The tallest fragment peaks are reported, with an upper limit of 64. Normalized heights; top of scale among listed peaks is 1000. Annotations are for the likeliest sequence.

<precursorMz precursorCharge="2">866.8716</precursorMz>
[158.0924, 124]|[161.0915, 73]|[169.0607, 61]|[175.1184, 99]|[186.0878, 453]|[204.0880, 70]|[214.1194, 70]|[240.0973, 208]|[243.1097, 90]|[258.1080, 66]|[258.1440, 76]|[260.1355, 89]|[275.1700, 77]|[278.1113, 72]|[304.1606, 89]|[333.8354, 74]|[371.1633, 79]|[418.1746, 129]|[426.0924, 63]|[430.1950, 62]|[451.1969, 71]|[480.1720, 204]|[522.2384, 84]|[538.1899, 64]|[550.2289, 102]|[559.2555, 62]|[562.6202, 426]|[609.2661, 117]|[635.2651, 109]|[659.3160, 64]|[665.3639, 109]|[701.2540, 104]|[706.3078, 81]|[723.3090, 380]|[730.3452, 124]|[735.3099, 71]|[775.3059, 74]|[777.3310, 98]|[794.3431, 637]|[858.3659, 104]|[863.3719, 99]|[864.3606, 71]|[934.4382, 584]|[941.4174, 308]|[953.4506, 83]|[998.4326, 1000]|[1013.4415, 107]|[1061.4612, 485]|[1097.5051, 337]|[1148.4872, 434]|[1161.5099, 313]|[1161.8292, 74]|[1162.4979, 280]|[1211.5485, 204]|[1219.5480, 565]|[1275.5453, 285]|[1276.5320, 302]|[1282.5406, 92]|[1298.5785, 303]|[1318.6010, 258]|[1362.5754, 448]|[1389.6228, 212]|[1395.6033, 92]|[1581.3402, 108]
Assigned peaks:
- y1 +R, 175.1184
- y2 +E, 304.1606
- y3 +M[+15.9949], 451.1969
- y4 +A, 522.2384
- y5 +S, 609.2661
- y6 +N, 723.3090
- y7 +A, 794.3431
- y8 +F, 941.4174
- y9 +G, 998.4326
- y10 +Y, 1161.5099
- y11 +N, 1275.5453
- y12 +S, 1362.5754
- b2 +NA, 186.0878
- b3 +G, 243.1097
- b4 +Q, 371.1633
- b7 +SNY, 735.3099
- b13, 1282.5406
- y7-CH4SO, 730.3452
- y7-NH3, 777.3310
- y9-CH4SO, 934.4382
- y10-CH4SO, 1097.5051
- y11-CH4SO, 1211.5485
- y12-CH4SO, 1298.5785
- b2-NH3, 169.0607
- b8-NH3, 775.3059
- a2, 158.0924
- parent-NH3^2, 858.3659
- int. NY, 278.1113
Best hit: NAGQSNYGFANSAM[+15.9949]ER
Confidence in the match: very strong
Other possibilities: nothing close
Modifications: oxidation on M14
Formula: C70H105N23O27S
Calculated monoisotopic mass: 1731.7271 Da
Error: +0.9 ppm
Cleavages seen: 14 of 15
Observed mass: 1731.729 Da
Residues whose order the peaks leave open: N1-A2

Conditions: Origin (species): Homo sapiens. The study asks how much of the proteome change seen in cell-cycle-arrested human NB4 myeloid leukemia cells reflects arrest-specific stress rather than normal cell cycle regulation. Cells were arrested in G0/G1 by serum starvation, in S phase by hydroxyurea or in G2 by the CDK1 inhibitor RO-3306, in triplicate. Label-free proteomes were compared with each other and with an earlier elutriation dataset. Sample details: strain: NB4; material: cells; medium: RPMI-1640; method: label-free nanoLC-MS/MS, Q Exactive, Top10 HCD. Which fragmentation method? HCD.